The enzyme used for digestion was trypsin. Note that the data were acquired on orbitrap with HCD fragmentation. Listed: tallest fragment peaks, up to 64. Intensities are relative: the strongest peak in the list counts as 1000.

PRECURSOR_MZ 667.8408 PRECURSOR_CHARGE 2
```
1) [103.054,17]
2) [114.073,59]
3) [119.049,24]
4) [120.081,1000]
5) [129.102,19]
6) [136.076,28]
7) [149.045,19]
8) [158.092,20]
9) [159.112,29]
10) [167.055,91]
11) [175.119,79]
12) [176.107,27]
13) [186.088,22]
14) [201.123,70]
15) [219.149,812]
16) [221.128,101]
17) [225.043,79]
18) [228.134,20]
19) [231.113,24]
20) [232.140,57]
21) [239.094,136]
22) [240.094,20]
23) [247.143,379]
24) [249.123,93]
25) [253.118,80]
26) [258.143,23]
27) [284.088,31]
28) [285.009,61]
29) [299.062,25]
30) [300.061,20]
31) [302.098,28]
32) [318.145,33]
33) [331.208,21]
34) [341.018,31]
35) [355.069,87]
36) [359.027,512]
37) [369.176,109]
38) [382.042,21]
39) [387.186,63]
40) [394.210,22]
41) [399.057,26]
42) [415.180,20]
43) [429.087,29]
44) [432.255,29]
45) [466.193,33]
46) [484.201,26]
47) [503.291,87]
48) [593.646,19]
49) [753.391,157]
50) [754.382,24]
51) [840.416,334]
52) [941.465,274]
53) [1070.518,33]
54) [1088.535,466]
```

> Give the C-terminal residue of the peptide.
R (arginine).

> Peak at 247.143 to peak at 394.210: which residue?
Spacing 147.067 -> phenylalanine (F), residue mass 147.068.

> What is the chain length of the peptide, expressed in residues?
Number of residues: 12.

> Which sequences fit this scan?
FVFTSSYATVGR
ID confidence: confident, 99%
Lower-ranked matches: none in contention

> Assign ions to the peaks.
- 175.119: y1
- 232.140: y2
- 331.208: y3
- 432.255: y4
- 503.291: y5
- 753.391: y7
- 840.416: y8
- 941.465: y9
- 1088.535: y10
- 247.143: b2
- 394.210: b3
- 158.092: y1-NH3
- 1070.518: y10-H2O
- 219.149: a2
- 201.123: int(TV)
- 221.128: int(FT-CO)
- 231.113: int(FT-H2O)
- 249.123: int(FT)
- 258.143: int(TVG)
- 120.081: Imm-F
- 136.076: Imm-Y